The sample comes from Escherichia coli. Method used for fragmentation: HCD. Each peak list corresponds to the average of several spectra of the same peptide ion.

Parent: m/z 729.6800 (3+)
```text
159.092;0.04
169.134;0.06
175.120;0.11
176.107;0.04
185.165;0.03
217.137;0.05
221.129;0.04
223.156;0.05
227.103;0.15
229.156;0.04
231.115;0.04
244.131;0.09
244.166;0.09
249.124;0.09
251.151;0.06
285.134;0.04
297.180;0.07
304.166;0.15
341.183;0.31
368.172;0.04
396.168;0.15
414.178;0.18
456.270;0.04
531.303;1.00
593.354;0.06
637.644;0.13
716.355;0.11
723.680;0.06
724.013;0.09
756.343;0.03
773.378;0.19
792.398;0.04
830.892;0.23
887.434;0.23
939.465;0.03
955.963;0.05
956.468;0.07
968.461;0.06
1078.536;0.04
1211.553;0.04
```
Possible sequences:
1. EFHLDNPSQYFTDYVRR - 99%
PTMs: none
Chemical formula: C99H139N27O30
Theoretical neutral mass: 2186.0181 Da
From protein: Respiratory nitrate reductase 1 alpha chain (narG, P09152)
Protein positions: 317-333
Protein's organism: Escherichia coli
Peak labels:
```text
159.092;0.04 "?"
169.134;0.06 "?"
175.120;0.11 "y1"
176.107;0.04 "?"
185.165;0.03 "?"
217.137;0.05 "?"
221.129;0.04 "?"
223.156;0.05 "int. HL-CO"
227.103;0.15 "?"
229.156;0.04 "?"
231.115;0.04 "?"
244.131;0.09 "?"
244.166;0.09 "?"
249.124;0.09 "a2"
251.151;0.06 "int. HL"
285.134;0.04 "int. FH"
297.180;0.07 "y4++"
304.166;0.15 "?"
341.183;0.31 "?"
368.172;0.04 "?"
396.168;0.15 "b3-H2O"
414.178;0.18 "b3"
456.270;0.04 "?"
531.303;1.00 "?"
593.354;0.06 "y4"
637.644;0.13 "y15+++"
716.355;0.11 "y11++"
723.680;0.06 "precursor-H2O+++"
724.013;0.09 "precursor-NH3+++"
756.343;0.03 "?"
773.378;0.19 "y12++"
792.398;0.04 "y6-NH3"
830.892;0.23 "y13++"
887.434;0.23 "y14++"
939.465;0.03 "y7-NH3"
955.963;0.05 "y15++"
956.468;0.07 "y15++ isotope"
968.461;0.06 "?"
1078.536;0.04 "?"
1211.553;0.04 "?"
```